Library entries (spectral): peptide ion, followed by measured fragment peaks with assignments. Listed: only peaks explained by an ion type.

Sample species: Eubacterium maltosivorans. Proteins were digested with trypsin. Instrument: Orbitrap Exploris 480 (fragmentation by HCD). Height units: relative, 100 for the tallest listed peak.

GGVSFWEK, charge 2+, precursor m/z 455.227
(115.050 7.0) [b2+] (129.102 15.5) [y1-H2O+] (147.113 8.9) [y1+] (159.092 20.6) [immonium W] (235.108 7.4) [int(SF)] (258.145 8.7) [y2-H2O+]
(276.155 10.8) [y2+] (316.127 7.6) [int(WE)] (462.235 20.0) [y3+] (609.301 16.0) [y4+] (696.334 100.0) [y5+] (795.397 8.3) [y6+]
Match probability: 99%